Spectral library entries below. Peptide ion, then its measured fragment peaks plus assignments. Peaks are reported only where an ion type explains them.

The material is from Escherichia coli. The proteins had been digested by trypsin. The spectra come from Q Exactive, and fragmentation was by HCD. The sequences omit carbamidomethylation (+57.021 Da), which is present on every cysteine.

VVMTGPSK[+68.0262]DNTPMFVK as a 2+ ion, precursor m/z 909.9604
BEGIN PEAKS
104.053 [28] imm. M
120.081 [14] imm. F
127.087 [4] internal GP-CO
129.102 [15] y1-H2O
130.086 [14] y1-NH3
147.113 [38] y1
155.081 [4] internal GP
171.149 [70] a2
199.144 [100] b2
203.121 [7] internal VM-CO
205.101 [9] internal MT-CO
215.085 [5] internal MT-H2O
229.101 [8] internal PM
231.117 [4] internal VM
233.096 [17] internal MT
246.182 [26] y2
272.106 [11] internal MTG-H2O
290.117 [10] internal MTG
314.153 [4] internal VMT-H2O
330.184 [15] b3
332.165 [4] internal VMT
376.170 [13] internal PMF
389.186 [4] internal VMTG
393.251 [22] y3
431.231 [12] b4
470.243 [3] b5-H2O
475.237 [9] internal PMFV
496.241 [8] internal PSK[+68.0262]D
524.291 [3] y4
621.344 [86] y5
666.338 [54] y11 2+
694.850 [21] y12 2+
722.394 [13] y6
745.372 [10] y13 2+
801.889 [4] y14-H2O 2+
802.383 [4] y14-NH3 2+
836.436 [23] y7
951.461 [45] y8
1147.586 [16] y9
1234.615 [16] y10
1331.671 [45] y11
1388.693 [37] y12
1489.748 [23] y13
END PEAKS
Assignment confidence: 0.99

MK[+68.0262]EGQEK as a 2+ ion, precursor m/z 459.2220
BEGIN PEAKS
101.071 [6] imm. Q
102.055 [11] imm. E
104.053 [52] imm. M
129.103 [100] y1-H2O
130.087 [43] y1-NH3
147.113 [55] y1
258.144 [18] y2-H2O
276.156 [7] y2
328.168 [19] b2
387.189 [7] y3-NH3
461.237 [10] y4
572.271 [6] y5-H2O
590.278 [30] y5
786.394 [25] y6
END PEAKS
Assignment confidence: 0.99

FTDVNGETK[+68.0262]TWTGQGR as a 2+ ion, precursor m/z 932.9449
BEGIN PEAKS
120.081 [91] imm. F
172.072 [3] internal NG
175.119 [15] y1
187.108 [30] internal DV-CO
214.118 [6] internal VN
215.101 [13] internal DV
217.081 [8] internal TD
221.128 [34] a2
231.113 [22] b2-H2O
232.141 [33] y2
249.124 [29] b2
298.176 [7] internal TK[+68.0262]
316.150 [7] internal TDV
329.146 [4] internal DVN
346.140 [60] b3-H2O
360.199 [11] y3
364.151 [96] b3
417.221 [65] y4
435.225 [35] a4
463.217 [12] b4
501.243 [6] y5-NH3
518.269 [72] y5
560.235 [4] b5-NH3
577.263 [6] b5
617.257 [8] b6-NH3
704.347 [65] y6
805.395 [100] y7
846.359 [3] b8-H2O
1001.520 [38] y8
1084.547 [3] y9-H2O
1102.563 [73] y9
1231.609 [20] y10
1288.629 [66] y11
1385.654 [21] y12-NH3
1402.671 [81] y12
1599.727 [3] y14-NH3
END PEAKS
Assignment confidence: 0.99

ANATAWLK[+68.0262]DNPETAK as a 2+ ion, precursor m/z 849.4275
BEGIN PEAKS
129.102 [51] y1-H2O
130.086 [42] y1-NH3
147.113 [80] y1
155.082 [11] internal AT-H2O
159.092 [39] imm. W
169.061 [18] b2-NH3
173.092 [17] internal AT
186.087 [100] b2
212.102 [13] internal NP
218.150 [17] y2
257.124 [54] b3
319.198 [32] y3
328.151 [12] internal PET
340.162 [58] b4-H2O
341.149 [16] b4-NH3
358.171 [23] b4
411.199 [38] b5-H2O
426.199 [16] internal K[+68.0262]DN
429.209 [18] b5
545.294 [95] y5
598.263 [14] b6-NH3
615.289 [12] b6
659.336 [56] y6
774.363 [58] y7
970.484 [86] y8
1083.570 [76] y9
1269.648 [62] y10
1340.687 [30] y11
END PEAKS
Assignment confidence: 0.99

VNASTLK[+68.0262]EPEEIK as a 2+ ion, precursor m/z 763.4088
BEGIN PEAKS
129.103 [8] y1-H2O
130.086 [7] y1-NH3
147.113 [12] y1
158.092 [11] internal NA-CO
186.087 [14] internal NA
186.124 [10] a2
197.092 [20] b2-NH3
214.119 [91] b2
227.103 [8] internal EP
260.197 [13] y2
285.156 [36] b3
310.213 [3] internal LK[+68.0262]
326.172 [8] internal K[+68.0262]E
354.178 [7] b4-H2O
355.161 [4] b4-NH3
356.146 [28] internal EPE
371.232 [11] y3-H2O
389.240 [6] y3
439.258 [3] internal LK[+68.0262]E
455.226 [3] b5-H2O
469.232 [18] internal PEEI
527.293 [5] y8 2+
615.335 [100] y5
726.369 [24] y6-H2O
744.379 [33] y6
940.501 [41] y7
1053.582 [22] y8
1154.631 [24] y9
1241.665 [25] y10
1312.706 [16] y11
END PEAKS
Assignment confidence: 0.99